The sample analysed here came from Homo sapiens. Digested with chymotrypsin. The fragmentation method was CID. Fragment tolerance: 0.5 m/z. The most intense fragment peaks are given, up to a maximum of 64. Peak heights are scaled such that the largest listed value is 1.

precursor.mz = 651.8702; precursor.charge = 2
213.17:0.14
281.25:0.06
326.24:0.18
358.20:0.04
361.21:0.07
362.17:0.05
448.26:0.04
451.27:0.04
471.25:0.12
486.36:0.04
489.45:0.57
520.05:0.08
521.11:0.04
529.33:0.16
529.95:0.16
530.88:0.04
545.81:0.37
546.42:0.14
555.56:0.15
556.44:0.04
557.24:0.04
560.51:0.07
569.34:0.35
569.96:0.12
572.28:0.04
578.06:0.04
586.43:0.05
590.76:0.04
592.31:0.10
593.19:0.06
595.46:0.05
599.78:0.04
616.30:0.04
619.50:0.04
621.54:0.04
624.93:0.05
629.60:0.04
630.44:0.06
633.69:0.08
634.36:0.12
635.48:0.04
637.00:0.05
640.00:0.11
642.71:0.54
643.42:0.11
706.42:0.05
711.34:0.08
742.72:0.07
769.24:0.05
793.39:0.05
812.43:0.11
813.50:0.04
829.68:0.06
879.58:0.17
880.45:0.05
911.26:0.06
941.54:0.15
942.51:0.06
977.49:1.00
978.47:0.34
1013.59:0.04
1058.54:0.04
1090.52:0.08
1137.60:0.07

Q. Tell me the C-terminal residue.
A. Phenylalanine (F)

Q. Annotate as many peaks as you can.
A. y3 +PVF 362.17, y6 +SKE 706.42, y7 +S 793.39, y9 +PS 977.49, y9^2 489.45, y10 +L 1090.52, y10^2 545.81, b2 +VL 213.17, b3 +L 326.24, b8 812.43, b9 +E 941.54, b9^2 471.25, b11 +PV 1137.60, b11^2 or a6 569.34, p-18^2 642.71, b8+i 813.50, b9+i 942.51, y9+i 978.47

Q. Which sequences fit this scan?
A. VLLPSSSKEPVF 0.99

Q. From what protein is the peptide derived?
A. Lipopolysaccharide-binding protein (LBP, P18428), residues 368 to 379.

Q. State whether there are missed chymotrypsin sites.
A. Missed sites: 1, after L2.

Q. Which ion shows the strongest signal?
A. m/z 977.49 is due to y9, that is, the last 9 residues (PSSSKEPVF), charge 1+.

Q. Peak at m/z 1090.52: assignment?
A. m/z 1090.52 is assigned as y10, that is, the last 10 residues (LPSSSKEPVF), charge 1+.